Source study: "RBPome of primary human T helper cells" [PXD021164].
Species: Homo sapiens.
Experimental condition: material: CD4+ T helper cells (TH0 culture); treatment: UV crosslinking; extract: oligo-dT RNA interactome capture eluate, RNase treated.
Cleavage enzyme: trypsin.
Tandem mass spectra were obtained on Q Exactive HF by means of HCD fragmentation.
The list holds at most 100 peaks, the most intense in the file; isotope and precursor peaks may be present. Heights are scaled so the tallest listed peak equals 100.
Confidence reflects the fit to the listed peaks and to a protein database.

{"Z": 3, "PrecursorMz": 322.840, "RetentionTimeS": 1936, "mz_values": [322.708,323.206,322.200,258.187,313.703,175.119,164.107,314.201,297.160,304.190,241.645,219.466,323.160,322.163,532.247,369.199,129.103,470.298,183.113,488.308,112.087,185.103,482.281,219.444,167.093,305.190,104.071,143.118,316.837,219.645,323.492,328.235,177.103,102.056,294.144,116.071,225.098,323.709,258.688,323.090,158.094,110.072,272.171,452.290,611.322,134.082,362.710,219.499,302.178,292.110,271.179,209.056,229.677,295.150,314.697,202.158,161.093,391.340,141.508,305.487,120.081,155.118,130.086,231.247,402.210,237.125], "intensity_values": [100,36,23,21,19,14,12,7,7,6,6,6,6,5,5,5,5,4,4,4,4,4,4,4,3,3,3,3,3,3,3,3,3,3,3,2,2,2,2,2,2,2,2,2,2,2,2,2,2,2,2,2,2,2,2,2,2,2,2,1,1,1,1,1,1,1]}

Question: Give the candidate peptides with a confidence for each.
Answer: QNLEIH[Carbamidomethyl]R
How sure: probable, 90%
Alternative assignments: -

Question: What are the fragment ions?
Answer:
102.056 immonium E
110.072 immonium H
112.087 immonium R-NH3
158.094 y1-NH3
175.119 y1
185.103 y2^2+
225.098 b2-H2O
241.645 y3^2+
297.160 y4-H2O^2+
316.837 p-H2O^3+
362.710 y5^2+
369.199 y2
482.281 y3
611.322 y4

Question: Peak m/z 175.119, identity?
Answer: Ion y1 is the peak at m/z 175.119: the last residue (R), charge 1+.

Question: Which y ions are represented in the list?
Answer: y1, y2, y3, y4 and y5.

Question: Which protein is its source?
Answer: RNA-binding protein 6 (RBM6, P78332), residues 982 to 988; the same sequence is also encoded elsewhere (other genes: 1).

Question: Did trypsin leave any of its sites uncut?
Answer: There are none.